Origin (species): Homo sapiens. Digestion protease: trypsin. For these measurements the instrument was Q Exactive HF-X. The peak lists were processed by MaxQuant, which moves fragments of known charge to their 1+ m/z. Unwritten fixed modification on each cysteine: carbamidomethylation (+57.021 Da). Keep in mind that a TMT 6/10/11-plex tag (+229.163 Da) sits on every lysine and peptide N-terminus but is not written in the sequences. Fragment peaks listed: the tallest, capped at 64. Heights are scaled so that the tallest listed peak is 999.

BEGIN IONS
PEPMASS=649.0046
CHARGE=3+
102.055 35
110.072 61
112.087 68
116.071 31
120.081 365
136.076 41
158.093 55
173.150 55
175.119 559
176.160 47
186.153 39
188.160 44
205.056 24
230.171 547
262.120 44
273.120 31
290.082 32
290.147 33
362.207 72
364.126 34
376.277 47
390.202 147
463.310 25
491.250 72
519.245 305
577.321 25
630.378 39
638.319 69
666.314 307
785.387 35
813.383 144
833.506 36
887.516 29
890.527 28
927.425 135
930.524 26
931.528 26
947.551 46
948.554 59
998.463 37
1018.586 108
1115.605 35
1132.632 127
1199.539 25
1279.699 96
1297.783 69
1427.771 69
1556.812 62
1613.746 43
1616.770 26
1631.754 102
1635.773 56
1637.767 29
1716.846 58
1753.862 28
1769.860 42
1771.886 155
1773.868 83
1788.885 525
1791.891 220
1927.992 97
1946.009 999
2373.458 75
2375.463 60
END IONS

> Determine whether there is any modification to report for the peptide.
The answer is no.

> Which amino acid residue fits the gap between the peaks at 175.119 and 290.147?
The spacing of 115.028 matches aspartate (D), whose residue mass is 115.027.

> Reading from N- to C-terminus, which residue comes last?
Arginine, written R.

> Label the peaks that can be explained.
imm E 102.055, imm R-NH3 112.087, imm F 120.081, y1-NH3 158.093, y1 175.119, intact tag 230.171, int(FN) 262.120, y2-NH3 273.120, y2 290.147, a1 362.207, b1 390.202, a2 491.250, b2 519.245, y3-NH3 630.378, a3 638.319, b3 666.314, a4 785.387, b4 813.383, y5 833.506, y6 890.527, b5 927.425, y7-NH3 930.524, y7-NH3 iso1 931.528, y7 947.551, b6 998.463, y8 1018.586, y9-NH3 1115.605, y9 1132.632, b9 1199.539, y10 1279.699, b12-NH3 1753.862

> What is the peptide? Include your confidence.
* CEFFNAGGSVKDR - 0.99